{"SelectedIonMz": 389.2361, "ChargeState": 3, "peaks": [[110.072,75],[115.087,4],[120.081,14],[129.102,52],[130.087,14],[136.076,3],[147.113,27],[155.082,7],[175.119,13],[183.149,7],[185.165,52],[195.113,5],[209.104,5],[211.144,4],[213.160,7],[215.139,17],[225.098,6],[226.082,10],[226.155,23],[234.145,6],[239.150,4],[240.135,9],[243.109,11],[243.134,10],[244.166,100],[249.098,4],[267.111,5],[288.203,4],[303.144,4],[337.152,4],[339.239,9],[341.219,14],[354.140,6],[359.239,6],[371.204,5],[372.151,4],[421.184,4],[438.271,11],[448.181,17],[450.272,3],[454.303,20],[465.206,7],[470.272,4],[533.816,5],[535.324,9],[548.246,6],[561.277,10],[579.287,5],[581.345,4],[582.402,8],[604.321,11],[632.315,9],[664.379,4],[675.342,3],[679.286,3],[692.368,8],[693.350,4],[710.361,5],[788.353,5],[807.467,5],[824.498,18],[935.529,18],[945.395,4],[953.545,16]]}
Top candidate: VIENQKPIPK 0.99
Modified residues: none
Molecular formula: C53H92N14O15
Theoretical neutral mass: 1164.6867 Da
Error: -0.2 ppm
Explained intensity: 50%
Backbone bonds with an ion: 7 of 9
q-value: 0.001
Measured neutral mass: 1164.686 Da
Interpreted peaks:
244.17	y2
185.17	a2
129.10	y1-H2O
147.11	y1
226.16	y2-H2O
454.30	y4
824.50	y7
935.53	y8-H2O
953.55	y8
130.09	y1-NH3
339.24	y3-H2O
582.40	y5
213.16	b2
354.14	internal-ENQ-H2O
371.20	internal-NQK
533.82	y9²⁺
807.47	y7-NH3
372.15	internal-ENQ

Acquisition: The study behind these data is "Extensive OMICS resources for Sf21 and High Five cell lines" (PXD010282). The study covers Spodoptera frugiperda and Trichoplusia ni. The sample: strain: Sf21; material: cells; extract: tryptic peptides, high pH reversed-phase prefractionated; method: MaxQuant Andromeda peak list, HCD FTMS. Proteins were proteolysed with trypsin. Peaks come from MaxQuant's processed lists, in which most multiply charged fragments are given as 1+.